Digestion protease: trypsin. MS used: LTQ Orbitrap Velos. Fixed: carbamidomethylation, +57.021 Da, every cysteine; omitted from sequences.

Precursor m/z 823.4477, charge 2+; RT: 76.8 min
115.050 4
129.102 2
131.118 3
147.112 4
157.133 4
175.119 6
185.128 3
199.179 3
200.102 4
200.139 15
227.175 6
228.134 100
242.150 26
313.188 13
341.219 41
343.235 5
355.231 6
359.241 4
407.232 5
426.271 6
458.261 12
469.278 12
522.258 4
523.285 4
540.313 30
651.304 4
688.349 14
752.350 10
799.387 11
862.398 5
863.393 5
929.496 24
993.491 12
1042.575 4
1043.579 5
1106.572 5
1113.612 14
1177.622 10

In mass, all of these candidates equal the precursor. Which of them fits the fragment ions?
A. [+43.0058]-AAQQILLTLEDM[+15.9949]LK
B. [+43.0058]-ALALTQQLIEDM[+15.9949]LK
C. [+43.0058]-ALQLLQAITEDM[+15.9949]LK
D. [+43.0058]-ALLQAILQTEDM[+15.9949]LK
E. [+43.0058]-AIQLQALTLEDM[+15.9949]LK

D: [+43.0058]-ALLQAILQTEDM[+15.9949]LK. Matched b and y fragment ions: 5 for A, 6 for B, 9 for C, 13 for D and 8 for E.

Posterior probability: 0.90
Peak assignments: y1 147.112 | y3 407.232 | y4 522.258 | y5 651.304 | y6 752.350 | y8 993.491 | y9 1106.572 | y10 1177.622 | b1 115.050 | b2 228.134 | b3 341.219 | b4 469.278 | b5 540.313 | y1-18 129.102 | y3-64 343.235 | y4-64 458.261 | y6-64 688.349 | y7-18 862.398 | y8-64 929.496 | y9-64 1042.575 | y10-64 1113.612 | b5-17 523.285 | a2 200.139 | internal AI-28 157.133 | internal AI 185.128 | internal LL-28 199.179 | internal QA 200.102 | internal LL 227.175 | internal LQ 242.150 | internal LQA 313.188 | internal LLQ 355.231 | internal LLQA 426.271 | y7-18 isotope 863.393 | y9-64 isotope 1043.579